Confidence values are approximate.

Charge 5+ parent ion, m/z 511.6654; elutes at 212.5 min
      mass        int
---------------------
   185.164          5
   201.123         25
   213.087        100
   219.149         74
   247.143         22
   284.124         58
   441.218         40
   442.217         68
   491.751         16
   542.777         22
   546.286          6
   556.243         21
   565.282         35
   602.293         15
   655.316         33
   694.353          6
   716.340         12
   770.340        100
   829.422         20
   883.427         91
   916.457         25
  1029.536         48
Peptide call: SLGGIKDMGGLPDALFVIDVDHER - high, 90%
Precursor error: +0.3 ppm
Share of listed intensity explained: 90%
Bonds covered: 10 of 23
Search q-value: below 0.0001
Protein's organism: Pseudomonas putida
Precursor neutral mass: 2553.291 Da
Assignments: {"441.218": "y3", "556.243": "y4", "655.316": "y5", "770.340": "y6", "883.427": "y7", "442.217": "y7^2", "491.751": "y8^2", "565.282": "y9^2", "201.123": "b2", "916.457": "b10", "1029.536": "b11", "213.087": "internal PD", "219.149": "internal FV-CO", "247.143": "internal FV", "284.124": "internal PDA"}

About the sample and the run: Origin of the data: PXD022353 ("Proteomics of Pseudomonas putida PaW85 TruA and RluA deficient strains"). The sample is from Pseudomonas putida KT2440. Conditions of this sample: strain: PaW85 (KT2440 isogenic); material: whole cells; genotype: wild type; medium: M9 glucose + casamino acids; time: mid-log phase. The proteins were cleaved with trypsin. MS/MS acquired on LTQ Orbitrap XL.